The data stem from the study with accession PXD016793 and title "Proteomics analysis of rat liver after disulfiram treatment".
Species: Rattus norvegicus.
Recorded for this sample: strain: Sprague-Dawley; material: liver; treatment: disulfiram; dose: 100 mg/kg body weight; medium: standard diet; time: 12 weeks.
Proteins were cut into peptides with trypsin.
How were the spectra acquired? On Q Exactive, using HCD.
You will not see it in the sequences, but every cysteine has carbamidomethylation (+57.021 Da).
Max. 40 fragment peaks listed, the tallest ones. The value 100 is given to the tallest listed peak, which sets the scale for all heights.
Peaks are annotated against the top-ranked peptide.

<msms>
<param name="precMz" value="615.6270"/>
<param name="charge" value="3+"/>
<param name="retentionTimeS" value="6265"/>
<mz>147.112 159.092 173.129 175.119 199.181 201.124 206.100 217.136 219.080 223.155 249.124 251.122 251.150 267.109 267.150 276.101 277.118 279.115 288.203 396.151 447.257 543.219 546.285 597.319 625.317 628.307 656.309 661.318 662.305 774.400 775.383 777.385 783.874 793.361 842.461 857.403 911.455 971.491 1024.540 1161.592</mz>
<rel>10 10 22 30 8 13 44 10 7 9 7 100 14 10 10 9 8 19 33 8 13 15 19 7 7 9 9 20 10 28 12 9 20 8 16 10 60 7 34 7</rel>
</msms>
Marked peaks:
175.119: y1
223.155: internal-HL-CO
249.124: internal-FE-CO
251.122: a2
251.150: internal-HL
267.109: internal-EH
277.118: internal-FE
279.115: b2
288.203: y2
396.151: internal-EEH
543.219: internal-FEEH
546.285: y4
661.318: y5
774.400: y6
775.383: y12-NH3++
783.874: y12++
857.403: y13++
911.455: y7
1024.540: y8
1161.592: y9
Sequence: MFFEEHLHLDEEIR (confidence 99%)
Cleavages seen: 10 of 13 | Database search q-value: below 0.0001 | Protein match: Acireductone dioxygenase (Adi1, Q562C9) | Residues: 83-96